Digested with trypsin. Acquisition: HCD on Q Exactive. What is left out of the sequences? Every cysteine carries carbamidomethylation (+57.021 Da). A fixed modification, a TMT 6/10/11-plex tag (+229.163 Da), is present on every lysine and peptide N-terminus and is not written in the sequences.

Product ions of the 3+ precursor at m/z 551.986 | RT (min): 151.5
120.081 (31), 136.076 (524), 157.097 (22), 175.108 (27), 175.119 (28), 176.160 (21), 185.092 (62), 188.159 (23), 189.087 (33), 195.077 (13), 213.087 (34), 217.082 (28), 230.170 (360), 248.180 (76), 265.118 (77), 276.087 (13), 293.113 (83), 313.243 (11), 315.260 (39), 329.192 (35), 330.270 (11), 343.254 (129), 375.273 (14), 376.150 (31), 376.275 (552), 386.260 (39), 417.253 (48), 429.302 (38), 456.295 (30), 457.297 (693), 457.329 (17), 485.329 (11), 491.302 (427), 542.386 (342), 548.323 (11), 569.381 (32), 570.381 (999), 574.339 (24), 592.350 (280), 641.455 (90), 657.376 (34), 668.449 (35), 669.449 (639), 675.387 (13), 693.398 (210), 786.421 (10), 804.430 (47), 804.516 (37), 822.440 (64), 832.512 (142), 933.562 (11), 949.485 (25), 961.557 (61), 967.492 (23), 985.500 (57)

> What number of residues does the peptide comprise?
Residue count: 10.

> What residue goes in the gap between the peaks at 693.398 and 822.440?
Delta = 129.042; match: glutamate (E) (residue mass 129.043).

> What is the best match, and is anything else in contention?
LNLVYETTDK [99%]

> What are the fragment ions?
570.381 b3, 457.297 b2, 669.449 b4, 376.275 y1, 136.076 imm. Y, 491.302 y2, 230.170 intact tag, 542.386 a3, 592.350 y3, 693.398 y4, 832.512 b5, 343.254 b1, 641.455 a4, 293.113 int(YE), 265.118 int(YE-28), 822.440 y5, 961.557 b6, 985.500 y6, 804.430 y5-18, 315.260 a1, 429.302 a2, 804.516 a5, 189.087 int(TD-28), 217.082 int(TD), 574.339 y3-18, 967.492 y6-18, 675.387 y4-18, 933.562 a6

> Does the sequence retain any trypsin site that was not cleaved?
No missed cleavages.